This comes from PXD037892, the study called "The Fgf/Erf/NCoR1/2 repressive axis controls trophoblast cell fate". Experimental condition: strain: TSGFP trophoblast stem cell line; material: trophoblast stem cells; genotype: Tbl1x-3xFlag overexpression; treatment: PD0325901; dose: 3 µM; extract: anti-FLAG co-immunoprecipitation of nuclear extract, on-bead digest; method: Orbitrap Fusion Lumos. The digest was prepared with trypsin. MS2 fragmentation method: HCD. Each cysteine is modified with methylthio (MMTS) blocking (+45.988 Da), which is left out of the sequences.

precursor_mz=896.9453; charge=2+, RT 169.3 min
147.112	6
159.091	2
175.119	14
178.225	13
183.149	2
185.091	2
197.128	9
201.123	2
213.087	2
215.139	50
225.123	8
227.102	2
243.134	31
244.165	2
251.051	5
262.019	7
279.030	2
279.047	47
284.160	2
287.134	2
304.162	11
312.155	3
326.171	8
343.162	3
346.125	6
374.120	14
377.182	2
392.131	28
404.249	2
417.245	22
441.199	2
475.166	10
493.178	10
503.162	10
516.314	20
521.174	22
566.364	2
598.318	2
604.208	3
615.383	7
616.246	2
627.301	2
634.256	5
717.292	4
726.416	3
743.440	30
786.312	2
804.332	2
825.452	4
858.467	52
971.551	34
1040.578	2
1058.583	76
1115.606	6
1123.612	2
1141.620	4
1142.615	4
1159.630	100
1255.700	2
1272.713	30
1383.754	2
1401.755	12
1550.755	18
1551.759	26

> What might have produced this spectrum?
EICELTSIDQVVLER
Probability correct: 99%

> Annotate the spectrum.
1159.630 (y10); 1058.583 (y9); 858.467 (y7); 215.139 (a2); 279.047 (int(CE)); 971.551 (y8); 243.134 (b2); 743.440 (y6); 1272.713 (y11); 392.131 (b3); 1551.759 (y13 isotope); 417.245 (y3); 521.174 (b4); 516.314 (y4); 1550.755 (y13); 175.119 (y1); 374.120 (b3-18); 1401.755 (y12); 304.162 (y2); 493.178 (a4); 503.162 (b4-18); 225.123 (b2-18); 615.383 (y5); 634.256 (b5); 251.051 (int(CE-28)); 1142.615 (y10-17); 717.292 (b6-18); 1141.620 (y10-18); 726.416 (y6-17); 343.162 (int(DQV)); 201.123 (int(SI)); 1040.578 (y9-18); 1383.754 (y12-18); 616.246 (b5-18); 804.332 (b7-18); 287.134 (y2-17); 1255.700 (y11-17)

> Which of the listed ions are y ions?
y1, y2, y3, y4, y5, y6, y7, y8, y9, y10, y11, y12 and y13.